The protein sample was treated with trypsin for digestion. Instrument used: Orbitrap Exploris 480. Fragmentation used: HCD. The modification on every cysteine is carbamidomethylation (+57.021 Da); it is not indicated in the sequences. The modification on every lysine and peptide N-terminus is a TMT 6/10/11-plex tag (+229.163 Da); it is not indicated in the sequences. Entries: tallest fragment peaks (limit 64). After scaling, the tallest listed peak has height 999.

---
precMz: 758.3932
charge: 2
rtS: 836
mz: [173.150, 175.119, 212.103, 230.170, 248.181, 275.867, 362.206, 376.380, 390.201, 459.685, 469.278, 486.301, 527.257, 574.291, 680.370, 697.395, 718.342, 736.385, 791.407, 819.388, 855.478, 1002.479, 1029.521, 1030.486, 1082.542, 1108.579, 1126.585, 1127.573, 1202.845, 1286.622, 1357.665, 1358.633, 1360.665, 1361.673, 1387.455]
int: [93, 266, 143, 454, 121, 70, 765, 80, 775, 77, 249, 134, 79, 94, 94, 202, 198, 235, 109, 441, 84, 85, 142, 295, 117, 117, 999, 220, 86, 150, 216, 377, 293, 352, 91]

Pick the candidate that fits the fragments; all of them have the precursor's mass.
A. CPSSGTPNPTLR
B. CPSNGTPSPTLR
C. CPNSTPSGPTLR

CPSSGTPNPTLR, labeled A.

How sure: very high, 99%
Fragment ions:
mz,ion
175.119,y1
486.301,y4
697.395,y6
855.478,y8
1029.521,y10
1126.585,y11
390.201,b1
574.291,b3
718.342,b5
819.388,b6
1030.486,b8
469.278,y4-NH3
680.370,y6-NH3
1108.579,y11-H2O
362.206,a1
212.103,PN internal
230.170,intact tag